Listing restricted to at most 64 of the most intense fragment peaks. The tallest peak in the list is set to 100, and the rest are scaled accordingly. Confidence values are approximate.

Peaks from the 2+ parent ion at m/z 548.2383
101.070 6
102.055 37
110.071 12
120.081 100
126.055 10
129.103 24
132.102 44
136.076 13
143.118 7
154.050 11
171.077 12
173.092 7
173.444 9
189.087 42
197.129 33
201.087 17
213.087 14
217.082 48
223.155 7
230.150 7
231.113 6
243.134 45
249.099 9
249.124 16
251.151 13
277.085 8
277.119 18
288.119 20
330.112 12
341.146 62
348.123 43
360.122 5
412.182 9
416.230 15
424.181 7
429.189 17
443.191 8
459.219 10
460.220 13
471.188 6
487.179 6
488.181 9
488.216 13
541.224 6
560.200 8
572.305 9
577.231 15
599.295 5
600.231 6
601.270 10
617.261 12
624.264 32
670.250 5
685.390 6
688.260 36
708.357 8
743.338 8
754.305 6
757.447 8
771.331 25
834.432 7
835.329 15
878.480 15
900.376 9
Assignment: AEM[+15.9949]PDQFEI - firm, 99%
Elemental formula: C47H70N10O18S; Theoretical neutral mass: 1094.4590 Da; Precursor mass error: +2.8 ppm; Share of listed intensity explained: 50%; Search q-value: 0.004; Organism: Homo sapiens; Precursor neutral mass: 1094.462 Da
Identified fragments: 101.070 [imm. Q]; 102.055 [imm. E]; 120.081 [imm. F]; 132.102 [y1]; 173.092 [a2]; 201.087 [b2]; 243.134 [y2-H2O]; 330.112 [b3-H2O]; 341.146 [int(PDQ)]; 348.123 [b3]; 360.122 [int(M[+15.9949]PD)]; 488.181 [int(M[+15.9949]PDQ)]; 488.216 [int(PDQF)]; 560.200 [b5]; 617.261 [int(PDQFE)]; 624.264 [b6-CH4SO]; 670.250 [b6-H2O]; 688.260 [b6]; 771.331 [b7-CH4SO]; 835.329 [b7]; 900.376 [b8-CH4SO]

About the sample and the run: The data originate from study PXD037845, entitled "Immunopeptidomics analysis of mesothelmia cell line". The material is from Homo sapiens. No protease digestion was performed before the peptides were measured. Acquisition was done on Orbitrap Fusion.